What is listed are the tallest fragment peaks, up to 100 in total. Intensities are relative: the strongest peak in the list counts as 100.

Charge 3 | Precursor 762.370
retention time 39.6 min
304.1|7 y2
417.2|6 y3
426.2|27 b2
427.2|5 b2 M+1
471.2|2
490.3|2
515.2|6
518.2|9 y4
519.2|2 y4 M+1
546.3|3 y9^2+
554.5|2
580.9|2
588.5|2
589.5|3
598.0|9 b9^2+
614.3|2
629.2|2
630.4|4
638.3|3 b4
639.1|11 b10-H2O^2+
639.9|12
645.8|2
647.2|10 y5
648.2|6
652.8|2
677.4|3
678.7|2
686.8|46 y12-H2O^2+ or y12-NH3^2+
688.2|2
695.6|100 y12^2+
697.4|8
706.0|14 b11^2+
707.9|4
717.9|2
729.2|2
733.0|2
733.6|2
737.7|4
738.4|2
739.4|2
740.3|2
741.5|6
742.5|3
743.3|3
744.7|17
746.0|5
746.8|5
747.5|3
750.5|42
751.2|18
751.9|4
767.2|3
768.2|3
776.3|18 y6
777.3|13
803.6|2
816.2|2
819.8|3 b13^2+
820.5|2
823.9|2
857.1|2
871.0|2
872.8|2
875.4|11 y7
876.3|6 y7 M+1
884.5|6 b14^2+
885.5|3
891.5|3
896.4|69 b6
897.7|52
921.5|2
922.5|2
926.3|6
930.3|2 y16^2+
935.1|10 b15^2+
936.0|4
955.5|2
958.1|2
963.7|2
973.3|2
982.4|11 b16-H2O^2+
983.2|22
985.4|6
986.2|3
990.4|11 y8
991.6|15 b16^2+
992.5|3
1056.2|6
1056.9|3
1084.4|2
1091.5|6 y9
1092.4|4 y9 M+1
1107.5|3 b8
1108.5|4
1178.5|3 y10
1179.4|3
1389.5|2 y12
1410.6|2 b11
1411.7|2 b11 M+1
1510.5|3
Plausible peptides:
1) [TMT6plex]-PVPDEEPNSTDVEETLER [very high, 99%]
Elemental formula: C93[13C]4H154N23[15N]O39
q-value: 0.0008
Protein: Tropomodulin-1 (TMOD1, P28289)
Location: 172-189
Organism: Homo sapiens
Observed mass: 2284.088 Da
Order taken from the database: P1-V2, P3-D4, P7-N8, E17-R18

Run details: organism=Homo sapiens. The sample: material: nuclear lysate; extract: streptavidin enrichment of biotin-tagged chromatin proteins. Digestion enzyme: trypsin. MS/MS on LTQ Orbitrap, fragmentation by CID. Low-resolution MS/MS; allow 0.5 m/z on fragment masses.